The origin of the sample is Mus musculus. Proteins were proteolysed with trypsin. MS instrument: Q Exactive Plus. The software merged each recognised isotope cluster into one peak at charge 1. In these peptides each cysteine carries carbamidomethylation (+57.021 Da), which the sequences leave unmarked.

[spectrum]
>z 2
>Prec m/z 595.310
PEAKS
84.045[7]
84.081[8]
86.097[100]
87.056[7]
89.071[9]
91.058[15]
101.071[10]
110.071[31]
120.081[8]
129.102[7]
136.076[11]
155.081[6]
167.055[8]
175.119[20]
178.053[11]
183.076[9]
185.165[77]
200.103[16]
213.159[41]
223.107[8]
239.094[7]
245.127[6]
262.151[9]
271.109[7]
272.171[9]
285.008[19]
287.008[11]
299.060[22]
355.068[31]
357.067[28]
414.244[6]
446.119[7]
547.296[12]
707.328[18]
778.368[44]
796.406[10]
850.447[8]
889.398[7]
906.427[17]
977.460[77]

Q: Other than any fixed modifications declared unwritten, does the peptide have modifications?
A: No.

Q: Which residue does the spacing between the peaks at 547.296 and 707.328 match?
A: The peaks are 160.032 apart, matching cysteine (C) with carbamidomethylation with residue mass 160.031.

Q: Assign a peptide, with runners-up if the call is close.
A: LVAQACWVSR
Estimated confidence: 0.99
Other contenders: none

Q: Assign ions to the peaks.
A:
ion	m/z
y1 +R	175.119
y2 +S	262.151
y4 +WV	547.296
y5 +C	707.328
y6 +A	778.368
y7 +Q	906.427
y8 +A	977.460
b2 +LV	213.159
y2-NH3	245.127
y7-NH3	889.398
a2	185.165
AQ internal	200.103
Q-NH3 immonium	84.045
L/I immonium	86.097
Q immonium	101.071